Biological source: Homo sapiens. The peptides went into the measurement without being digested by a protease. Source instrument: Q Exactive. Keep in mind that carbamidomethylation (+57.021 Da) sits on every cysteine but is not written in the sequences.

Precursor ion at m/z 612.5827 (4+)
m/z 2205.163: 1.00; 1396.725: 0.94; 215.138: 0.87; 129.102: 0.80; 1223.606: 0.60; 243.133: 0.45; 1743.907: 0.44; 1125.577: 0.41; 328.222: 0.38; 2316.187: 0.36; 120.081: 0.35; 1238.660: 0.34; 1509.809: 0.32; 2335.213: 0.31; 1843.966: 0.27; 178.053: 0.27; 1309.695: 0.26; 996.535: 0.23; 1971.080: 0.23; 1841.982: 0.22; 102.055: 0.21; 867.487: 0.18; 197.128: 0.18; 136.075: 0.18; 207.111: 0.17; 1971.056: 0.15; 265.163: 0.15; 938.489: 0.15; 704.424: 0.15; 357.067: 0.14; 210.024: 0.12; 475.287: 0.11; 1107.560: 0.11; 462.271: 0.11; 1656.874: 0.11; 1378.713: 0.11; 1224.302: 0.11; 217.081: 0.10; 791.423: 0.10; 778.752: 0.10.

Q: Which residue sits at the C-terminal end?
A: T (threonine).

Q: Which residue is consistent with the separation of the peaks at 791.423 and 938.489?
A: The difference is 147.066, which corresponds to phenylalanine (F), residue mass 147.068.

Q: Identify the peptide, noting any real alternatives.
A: LESFKVSFLSALEEYTKKLNT
Chance of being right: 99%
Other contenders: none close

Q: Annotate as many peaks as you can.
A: 102.055 y(1)-H2O, 120.081 imm(F), 136.075 imm(Y), 215.138 a(2), 217.081 y(2)-NH3, 243.133 b(2), 462.271 internal SFKV, 475.287 y(4), 704.424 y(6), 778.752 y(20)+++, 791.423 b(7), 867.487 y(7), 938.489 b(8), 996.535 y(8), 1107.560 y(9)-H2O, 1125.577 y(9), 1238.660 y(10), 1309.695 y(11), 1378.713 y(12)-H2O, 1396.725 y(12), 1509.809 y(13), 1656.874 y(14), 1743.907 b(15), 1971.080 y(17), 2205.163 y(19), 2316.187 y(20)-H2O

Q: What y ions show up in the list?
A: y4, y6, y7, y8, y9, y10, y11, y12, y13, y14, y17, y19 and y20.

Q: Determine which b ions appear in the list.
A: b2, b7, b8 and b15.